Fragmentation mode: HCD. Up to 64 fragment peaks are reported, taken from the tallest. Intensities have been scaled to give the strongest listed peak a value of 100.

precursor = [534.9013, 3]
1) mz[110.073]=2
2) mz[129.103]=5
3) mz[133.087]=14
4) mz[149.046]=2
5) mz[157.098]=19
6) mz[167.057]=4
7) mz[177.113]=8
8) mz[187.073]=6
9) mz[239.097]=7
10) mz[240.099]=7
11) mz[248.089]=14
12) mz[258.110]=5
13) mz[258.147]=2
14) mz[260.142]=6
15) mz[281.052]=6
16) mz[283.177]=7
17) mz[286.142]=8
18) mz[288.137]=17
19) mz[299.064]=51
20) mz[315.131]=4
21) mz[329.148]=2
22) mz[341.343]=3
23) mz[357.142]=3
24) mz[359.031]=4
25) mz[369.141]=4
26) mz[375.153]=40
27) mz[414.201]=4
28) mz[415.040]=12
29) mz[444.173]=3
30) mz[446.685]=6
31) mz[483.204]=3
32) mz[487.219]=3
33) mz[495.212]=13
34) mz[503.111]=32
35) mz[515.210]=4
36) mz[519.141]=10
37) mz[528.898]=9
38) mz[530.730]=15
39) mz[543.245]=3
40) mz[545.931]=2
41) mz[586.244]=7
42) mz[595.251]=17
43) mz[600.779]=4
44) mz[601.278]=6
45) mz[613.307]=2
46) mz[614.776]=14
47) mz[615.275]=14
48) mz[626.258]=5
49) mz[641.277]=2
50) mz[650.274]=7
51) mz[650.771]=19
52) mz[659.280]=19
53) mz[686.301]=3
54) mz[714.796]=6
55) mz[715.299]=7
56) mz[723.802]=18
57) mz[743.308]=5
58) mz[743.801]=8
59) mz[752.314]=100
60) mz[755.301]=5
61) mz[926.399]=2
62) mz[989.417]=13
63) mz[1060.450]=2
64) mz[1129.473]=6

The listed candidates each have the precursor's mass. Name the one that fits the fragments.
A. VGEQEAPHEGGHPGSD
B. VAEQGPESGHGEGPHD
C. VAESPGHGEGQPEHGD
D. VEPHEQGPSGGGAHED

Answer: A

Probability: 0.99
Annotated peaks: 375.153 y4; 626.258 y7; 755.301 y8; 446.685 y9^2+; 989.417 y10; 495.212 y10^2+; 1060.450 y11; 530.730 y11^2+; 595.251 y12^2+; 659.280 y13^2+; 723.802 y14^2+; 752.314 y15^2+; 157.098 b2; 286.142 b3; 414.201 b4; 543.245 b5; 614.776 b12^2+; 357.142 y4-H2O; 586.244 y12-H2O^2+; 650.274 y13-H2O^2+; 650.771 y13-NH3^2+; 714.796 y14-H2O^2+; 743.308 y15-H2O^2+; 743.801 y15-NH3^2+; 129.103 a2; 258.147 a3; 528.898 p-H2O^3+; 187.073 internal GE; 240.099 internal EQ-H2O; 258.110 internal EQ; 315.131 internal GEQ; 329.148 internal QEA; 444.173 internal GEQE; 110.073 imm. H; 615.275 b12^2+ isotope; 715.299 y14-H2O^2+ isotope